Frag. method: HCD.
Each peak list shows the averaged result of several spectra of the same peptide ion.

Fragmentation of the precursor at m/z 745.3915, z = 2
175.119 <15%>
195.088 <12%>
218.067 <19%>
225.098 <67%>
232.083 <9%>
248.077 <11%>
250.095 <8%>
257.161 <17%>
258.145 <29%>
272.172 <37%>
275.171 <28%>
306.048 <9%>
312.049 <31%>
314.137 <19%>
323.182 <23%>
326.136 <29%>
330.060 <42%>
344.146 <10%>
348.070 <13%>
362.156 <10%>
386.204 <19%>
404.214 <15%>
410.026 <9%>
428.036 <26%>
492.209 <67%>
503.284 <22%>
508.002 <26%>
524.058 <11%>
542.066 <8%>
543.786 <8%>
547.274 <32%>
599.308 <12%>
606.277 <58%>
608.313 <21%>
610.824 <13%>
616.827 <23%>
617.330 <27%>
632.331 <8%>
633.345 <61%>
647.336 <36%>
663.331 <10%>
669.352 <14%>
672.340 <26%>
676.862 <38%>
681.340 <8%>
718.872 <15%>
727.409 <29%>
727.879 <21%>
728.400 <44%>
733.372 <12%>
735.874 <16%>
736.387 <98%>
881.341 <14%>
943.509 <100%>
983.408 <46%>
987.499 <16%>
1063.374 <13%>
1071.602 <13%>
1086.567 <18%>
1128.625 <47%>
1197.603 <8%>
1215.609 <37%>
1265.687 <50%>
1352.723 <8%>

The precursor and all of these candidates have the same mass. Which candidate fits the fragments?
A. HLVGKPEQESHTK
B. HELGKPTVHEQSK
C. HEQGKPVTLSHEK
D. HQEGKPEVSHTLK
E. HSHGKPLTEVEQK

Selected: E, HSHGKPLTEVEQK. Matched b and y ions: 3 for A, 3 for B, 3 for C, 3 for D and 21 for E.

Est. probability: 0.99
Peak annotations: {"y2+ +QK": 275.17, "y3+ +E": 404.21, "y4+ +V": 503.28, "y5+ +E": 632.33, "y6+ +T": 733.37, "y8+ +PL": 943.51, "y9+ +K": 1071.60, "y10+ +G": 1128.63, "y11+ +H": 1265.69, "y11++": 633.35, "y12+ +S": 1352.72, "y12++": 676.86, "b2+ +HS": 225.10, "b3+ +H": 362.16, "b5+ +GK": 547.27, "b9+": 987.50, "b10+ +V": 1086.57, "b10++": 543.79, "b11+ +E": 1215.61, "b11++": 608.31, "b12++ +Q": 672.34, "y2-H2O+": 257.16, "y2-NH3+": 258.15, "y3-H2O+": 386.20, "b3-H2O+": 344.15, "b11-H2O+": 1197.60, "b11-H2O++": 599.31, "b12-H2O++": 663.33, "precursor-H2O++": 736.39, "int(HG)": 195.09, "int(HGK)": 323.18, "int(PLTEVE)": 669.35}